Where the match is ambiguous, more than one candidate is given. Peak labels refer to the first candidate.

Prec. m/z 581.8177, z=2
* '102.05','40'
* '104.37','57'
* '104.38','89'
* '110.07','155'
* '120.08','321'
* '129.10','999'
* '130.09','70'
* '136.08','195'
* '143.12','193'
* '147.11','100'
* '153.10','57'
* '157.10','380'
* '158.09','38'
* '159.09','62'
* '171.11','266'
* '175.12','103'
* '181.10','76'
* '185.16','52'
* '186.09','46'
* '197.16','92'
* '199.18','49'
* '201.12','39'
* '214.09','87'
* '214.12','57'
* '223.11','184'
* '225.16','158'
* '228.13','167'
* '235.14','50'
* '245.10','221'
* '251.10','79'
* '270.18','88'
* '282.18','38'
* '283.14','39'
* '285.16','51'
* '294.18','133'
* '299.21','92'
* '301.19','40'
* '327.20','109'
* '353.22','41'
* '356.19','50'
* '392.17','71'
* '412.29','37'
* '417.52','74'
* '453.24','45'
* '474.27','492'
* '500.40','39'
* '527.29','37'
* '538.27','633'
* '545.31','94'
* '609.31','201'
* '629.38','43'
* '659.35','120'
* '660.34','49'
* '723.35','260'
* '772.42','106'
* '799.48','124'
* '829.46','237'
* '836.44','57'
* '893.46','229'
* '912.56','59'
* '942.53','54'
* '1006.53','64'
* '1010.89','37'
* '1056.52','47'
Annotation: y1 +K (147.11), y2 +F (294.18), y4 +PM(+15.99) (538.27), y5 +A (609.31), y6 +N (723.35), y7 +L (836.44), y8 +G (893.46), y9 +L (1006.53), b2 +GV (157.10), b3 +L (270.18), b4 +G (327.20), y1-NH3 (130.09), y4-CH4SO (474.27), y5-CH4SO (545.31), y6-CH4SO (659.35), y8-CH4SO (829.46), a2 (129.10), a4 (299.21), internal LG-CO (143.12), internal NA-CO (158.09), internal LG (171.11), internal NA (186.09), internal LN (228.13), internal PM(+15.99) (245.10), internal NAP (283.14), internal GLN (285.16), internal GLNA (356.19), internal PM(+15.99)F (392.17), imm F (120.08)
Plausible peptides:
1) GVLGLNAPM(+15.99)FK - 99%
Modifications: oxidation on M9 | Monoisotopic mass: 1161.6216 Da | Bonds covered: 8 of 10 | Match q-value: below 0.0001 | Organism: Bordetella bronchiseptica | Order taken from the database: G1-V2, P8-M9

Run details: The origin of the sample is Bordetella bronchiseptica. Conditions of this sample: material: cells; medium: Stainer-Scholte medium. Digestion protease: trypsin. Instrument = Q Exactive.